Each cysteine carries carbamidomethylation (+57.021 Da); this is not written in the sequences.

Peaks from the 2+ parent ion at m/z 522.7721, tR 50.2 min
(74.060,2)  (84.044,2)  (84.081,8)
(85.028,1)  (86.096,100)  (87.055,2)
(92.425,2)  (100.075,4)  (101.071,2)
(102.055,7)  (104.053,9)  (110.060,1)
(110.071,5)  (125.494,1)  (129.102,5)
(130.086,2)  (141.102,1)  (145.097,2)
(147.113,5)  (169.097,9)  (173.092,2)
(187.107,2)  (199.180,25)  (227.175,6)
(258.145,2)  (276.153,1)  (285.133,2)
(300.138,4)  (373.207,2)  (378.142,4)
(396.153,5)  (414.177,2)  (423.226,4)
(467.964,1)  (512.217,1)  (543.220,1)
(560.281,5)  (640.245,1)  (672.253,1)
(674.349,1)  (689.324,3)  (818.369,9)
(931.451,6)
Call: ILEEHFEK
Confidence: 99%
Modified residues: none | Theoretical neutral mass: 1043.5288 Da | Precursor error: +0.8 ppm | Bonds covered: 7 of 7 | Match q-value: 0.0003 | Precursor neutral mass: 1043.530 Da | Residues whose order the peaks leave open: none
Peak annotations:
- imm. E-H2O, 84.04
- imm. K-NH3, 84.08
- imm. L/I, 86.10
- imm. E, 102.06
- imm. H, 110.07
- y1-H2O+, 129.10
- y1-NH3+, 130.09
- y1+, 147.11
- a2+, 199.18
- b2+, 227.18
- y2-H2O+, 258.15
- y2+, 276.15
- internal HF, 285.13
- internal EEH-H2O, 378.14
- internal EEH, 396.15
- internal EHF, 414.18
- y3+, 423.23
- internal EEHF, 543.22
- y4+, 560.28
- y5+, 689.32
- y6+, 818.37
- y7+, 931.45

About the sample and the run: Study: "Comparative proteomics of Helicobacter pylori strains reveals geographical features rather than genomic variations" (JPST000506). Conditions of this sample: organism: Helicobacter pylori. The proteins underwent trypsin digestion.